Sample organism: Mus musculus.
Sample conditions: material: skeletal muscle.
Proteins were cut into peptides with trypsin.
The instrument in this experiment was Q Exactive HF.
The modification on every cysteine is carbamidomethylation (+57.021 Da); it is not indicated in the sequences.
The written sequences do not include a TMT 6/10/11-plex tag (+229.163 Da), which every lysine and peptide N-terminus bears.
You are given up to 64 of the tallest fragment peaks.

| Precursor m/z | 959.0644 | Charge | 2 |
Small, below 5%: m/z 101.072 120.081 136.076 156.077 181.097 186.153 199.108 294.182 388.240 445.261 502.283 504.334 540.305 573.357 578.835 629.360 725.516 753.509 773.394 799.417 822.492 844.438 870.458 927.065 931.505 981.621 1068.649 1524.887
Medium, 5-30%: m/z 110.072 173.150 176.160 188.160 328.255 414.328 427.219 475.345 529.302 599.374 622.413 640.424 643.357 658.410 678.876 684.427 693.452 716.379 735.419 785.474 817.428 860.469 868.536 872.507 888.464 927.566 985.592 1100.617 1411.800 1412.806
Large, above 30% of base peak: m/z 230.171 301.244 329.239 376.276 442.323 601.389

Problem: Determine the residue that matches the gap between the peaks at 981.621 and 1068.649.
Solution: For a gap of 87.028, the match is serine (S), with residue mass 87.032.

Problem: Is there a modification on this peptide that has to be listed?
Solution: Yes, namely oxidation on M10.

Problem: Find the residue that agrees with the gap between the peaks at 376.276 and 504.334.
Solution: Here the gap is 128.058, a match for glutamine (Q) with its residue mass of 128.059.

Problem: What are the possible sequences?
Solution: VLPTIDLSTM[+15.9949]PQK 0.99

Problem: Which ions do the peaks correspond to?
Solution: 230.171: cleaved tag; 329.239: b1; 442.323: b2; 601.389: y3; 301.244: a1; 376.276: y1; 868.536: b6; 684.427: y4-CH4SO; 427.219: internal-PTID; 872.507: y6-CH4SO; 414.328: a2; 1412.806: y11-CH4SO isotope; 985.592: y7-CH4SO; 622.413: b4-H2O; 785.474: y5-CH4SO; 1411.800: y11-CH4SO; 640.424: b4; 927.566: precursor-CH4SO^2 isotope; 1100.617: y8-CH4SO; 981.621: b7; 540.305: internal-PTIDL; 199.108: internal-PT; 181.097: internal-PT-H2O; 725.516: a5; 504.334: y2; 927.065: precursor-CH4SO^2; 753.509: b5; 1068.649: b8; 1524.887: y12-CH4SO; 101.072: Imm-Q

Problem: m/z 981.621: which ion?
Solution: m/z 981.621 is b7: the first 7 residues (VLPTIDL), charge 1+.

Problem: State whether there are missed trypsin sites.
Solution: No, none.